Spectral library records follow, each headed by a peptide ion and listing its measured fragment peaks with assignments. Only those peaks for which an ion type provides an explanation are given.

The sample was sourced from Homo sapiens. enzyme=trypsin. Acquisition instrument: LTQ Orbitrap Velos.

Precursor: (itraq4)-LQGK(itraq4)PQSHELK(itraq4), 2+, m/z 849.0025
110.070 65 imm H
145.106 66 whole tag
230.196 14 a1
258.191 24 b1
291.213 100 y1
354.137 13 SHE internal
386.250 8 b2
404.295 87 y2
443.271 8 b3
450.206 6 PQSH internal
458.282 6 QGK(itraq4) internal
515.327 24 y3-H2O
533.335 21 y3
579.247 22 PQSHE internal
670.391 17 y4
687.470 37 a4
692.323 10 PQSHEL internal
715.465 51 b4
757.427 18 y5
982.535 24 y7
ID confidence: secure

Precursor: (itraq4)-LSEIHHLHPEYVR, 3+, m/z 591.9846
110.071 90 imm H
145.108 15 whole tag
175.119 17 y1
199.107 6 PE-CO internal
223.155 13 IH-CO internal
227.102 9 PE internal
251.150 21 IH internal
258.193 6 b1
332.177 5 y5^2
345.225 7 b2
390.165 6 PEY internal
391.702 6 y6-H2O^2
400.705 12 y6^2
431.238 34 b6^2
437.251 13 y3
474.267 37 b3
487.781 7 b7^2
525.774 7 y8^2
556.306 10 b8^2
559.357 6 a4
587.352 45 b4
594.309 4 y9^2
646.317 6 y5-NH3
663.345 100 y5
696.416 16 a5
724.410 42 b5
750.374 5 y12-NH3^2
800.403 48 y6
861.468 8 b6
913.488 19 y7
ID confidence: secure

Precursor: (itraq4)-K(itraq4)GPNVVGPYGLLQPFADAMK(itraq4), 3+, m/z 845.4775
120.081 7 imm F
136.076 4 imm Y
155.082 3 GP internal
217.134 11 PF-CO internal
233.129 8 PY-CO internal
242.150 5 LQ internal
245.129 7 PF internal
261.124 3 PY internal
291.215 24 y1
316.166 4 PFA internal
318.145 13 GPY internal
343.216 12 b4^2
375.167 7 GPYG internal
392.750 27 b5^2
417.308 3 b1
422.256 18 y2
431.194 5 PFAD internal
442.285 17 b6^2
462.243 12 y7^2
470.795 42 b7^2
493.293 38 y3
502.231 3 PFADA internal
517.267 11 y8-H2O^2
519.322 8 b8^2
600.854 31 b9^2
608.320 17 y4
629.365 100 b10^2
679.357 21 y5
685.423 11 b4
685.906 32 b11^2
742.448 5 b12^2
742.951 5 b12^2 13C
756.499 11 a5
784.494 23 b5
806.480 3 b13^2
826.426 11 y6
855.569 3 a6
883.561 29 b6
923.479 53 y7
940.584 18 b7
1034.508 4 y8-NH3
1257.727 5 b10
ID confidence: secure